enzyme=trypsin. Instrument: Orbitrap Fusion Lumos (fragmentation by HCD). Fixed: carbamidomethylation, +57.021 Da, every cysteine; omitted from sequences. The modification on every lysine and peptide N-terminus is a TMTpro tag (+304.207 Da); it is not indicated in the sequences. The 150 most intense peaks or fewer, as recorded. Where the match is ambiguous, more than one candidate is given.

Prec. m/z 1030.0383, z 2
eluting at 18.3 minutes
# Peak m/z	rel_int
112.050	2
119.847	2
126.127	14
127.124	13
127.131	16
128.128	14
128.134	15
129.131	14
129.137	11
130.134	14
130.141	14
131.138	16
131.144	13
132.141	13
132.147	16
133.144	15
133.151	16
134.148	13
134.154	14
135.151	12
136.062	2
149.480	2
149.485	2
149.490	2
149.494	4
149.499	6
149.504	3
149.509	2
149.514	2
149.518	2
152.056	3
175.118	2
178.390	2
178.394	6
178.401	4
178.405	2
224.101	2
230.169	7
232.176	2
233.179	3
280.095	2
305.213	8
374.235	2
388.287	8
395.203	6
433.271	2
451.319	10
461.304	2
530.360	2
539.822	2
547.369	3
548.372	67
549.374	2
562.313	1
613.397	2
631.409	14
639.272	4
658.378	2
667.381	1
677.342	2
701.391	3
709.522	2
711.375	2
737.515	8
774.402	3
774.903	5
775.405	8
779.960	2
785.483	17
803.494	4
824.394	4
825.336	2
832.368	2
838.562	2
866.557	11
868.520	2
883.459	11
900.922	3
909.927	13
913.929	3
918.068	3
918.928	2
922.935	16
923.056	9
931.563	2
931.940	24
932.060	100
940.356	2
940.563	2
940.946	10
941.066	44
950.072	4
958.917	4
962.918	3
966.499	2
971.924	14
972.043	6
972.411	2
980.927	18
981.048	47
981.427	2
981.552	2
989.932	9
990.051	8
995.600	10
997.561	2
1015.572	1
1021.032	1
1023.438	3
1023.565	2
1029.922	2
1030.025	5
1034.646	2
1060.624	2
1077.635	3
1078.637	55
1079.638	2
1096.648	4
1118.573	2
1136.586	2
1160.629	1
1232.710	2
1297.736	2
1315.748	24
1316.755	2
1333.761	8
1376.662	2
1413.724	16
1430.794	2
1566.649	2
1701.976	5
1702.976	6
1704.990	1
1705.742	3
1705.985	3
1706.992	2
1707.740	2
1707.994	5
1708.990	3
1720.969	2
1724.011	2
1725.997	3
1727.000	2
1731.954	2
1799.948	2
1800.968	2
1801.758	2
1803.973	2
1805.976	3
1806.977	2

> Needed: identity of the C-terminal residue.
K (lysine).

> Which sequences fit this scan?
KEET[+79.9663]PGT[+79.9663]PK
Match probability: 99%

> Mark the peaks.
reporter ion	126.127
reporter ion	127.124
reporter ion	127.131
reporter ion	128.128
reporter ion	128.134
reporter ion	129.131
reporter ion	129.137
reporter ion	130.134
reporter ion	130.141
reporter ion	131.138
reporter ion	131.144
reporter ion	132.141
reporter ion	132.147
reporter ion	133.144
reporter ion	133.151
reporter ion	134.148
reporter ion	134.154
reporter ion	135.151
intact tag	305.213
y1	451.319
y2-H2O	530.360
b4-H3PO4^2	539.822
y2	548.372
y2 M+1	549.374
y3-H3PO4	631.409
a1	709.522
y3-H2O	711.375
b1	737.515
y5-H3PO4	785.483
a2	838.562
b2	866.557
y5	883.459
y6-H3PO4	966.499
precursor-H3PO4^2	981.048
precursor-H3PO4^2 M+1	981.552
b3	995.600
precursor-H2O^2	1021.032
b4-H3PO4	1078.637
b4-H3PO4 M+1	1079.638
b6-H3PO4	1232.710
b7-H3PO4	1413.724

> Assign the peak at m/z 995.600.
The m/z 995.600 peak is b3, meaning the first 3 residues (KEE), charge 1+.

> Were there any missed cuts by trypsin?
n = 1; after K1.